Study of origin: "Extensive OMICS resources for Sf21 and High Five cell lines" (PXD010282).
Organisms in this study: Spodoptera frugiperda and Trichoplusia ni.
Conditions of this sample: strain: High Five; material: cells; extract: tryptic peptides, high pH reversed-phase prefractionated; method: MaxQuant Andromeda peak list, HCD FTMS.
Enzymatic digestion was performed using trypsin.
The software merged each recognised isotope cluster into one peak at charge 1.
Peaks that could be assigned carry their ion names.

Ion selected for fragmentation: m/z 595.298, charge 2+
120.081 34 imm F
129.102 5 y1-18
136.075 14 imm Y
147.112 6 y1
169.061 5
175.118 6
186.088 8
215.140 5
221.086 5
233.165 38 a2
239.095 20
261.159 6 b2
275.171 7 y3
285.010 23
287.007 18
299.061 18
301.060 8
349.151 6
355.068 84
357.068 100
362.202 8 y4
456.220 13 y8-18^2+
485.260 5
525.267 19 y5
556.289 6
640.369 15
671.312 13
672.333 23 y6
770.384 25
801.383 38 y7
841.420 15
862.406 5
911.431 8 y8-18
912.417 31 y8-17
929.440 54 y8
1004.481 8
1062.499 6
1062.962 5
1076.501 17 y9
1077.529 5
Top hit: LFQEFYSGAK
Match confidence: almost certain
Alternative assignments: -
Modified residues: none
Theoretical neutral mass: 1188.5815 Da
Bond coverage: 8 of 9
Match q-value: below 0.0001
Observed mass: 1188.581 Da
Residues the ladder does not order: G8-A9